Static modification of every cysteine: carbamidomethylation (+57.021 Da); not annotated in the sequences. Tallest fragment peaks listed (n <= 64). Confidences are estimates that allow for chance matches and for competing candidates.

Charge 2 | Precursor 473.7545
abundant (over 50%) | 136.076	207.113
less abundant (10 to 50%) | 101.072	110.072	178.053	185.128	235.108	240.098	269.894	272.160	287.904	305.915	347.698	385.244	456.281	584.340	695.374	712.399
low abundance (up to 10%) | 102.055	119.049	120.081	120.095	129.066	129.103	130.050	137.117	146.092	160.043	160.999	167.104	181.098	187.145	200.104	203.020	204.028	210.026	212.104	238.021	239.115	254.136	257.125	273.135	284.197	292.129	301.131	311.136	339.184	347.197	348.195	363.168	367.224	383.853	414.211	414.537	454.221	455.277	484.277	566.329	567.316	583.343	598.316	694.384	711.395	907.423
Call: AYQQALSR[Label:13C(6)15N(4)] - secure, 99%
PTMs: a heavy SILAC label on R8 | Calculated mass: 945.4907 Da | Mass error: +3.9 ppm | Observed mass: 945.494 Da | Stretches of unproven order: A1-Y2
Peaks accounted for: 136.076 (imm Y), 207.113 (a2), 584.340 (y5), 712.399 (y6), 101.072 (imm Q), 456.281 (y4), 347.698 (y6-H2O++), 695.374 (y6-NH3), 185.128 (y1), 272.160 (y2), 235.108 (b2), 385.244 (y3), 567.316 (y5-NH3), 292.129 (int(YQ)), 257.125 (int(QQ)), 694.384 (y6-H2O), 363.168 (b3), 566.329 (y5-H2O), 200.104 (int(QA))

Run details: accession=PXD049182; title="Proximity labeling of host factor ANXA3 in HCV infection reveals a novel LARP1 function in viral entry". Sample details: organism: Homo sapiens; hepatitis C virus; strain: Huh7.5; material: cell lysate streptavidin pull-down; extract: biotinylated proteins, streptavidin enrichment, in-gel trypsin digest. Proteolysis was carried out with trypsin. Mass spectrometer: Q Exactive. Fragmentation method: HCD.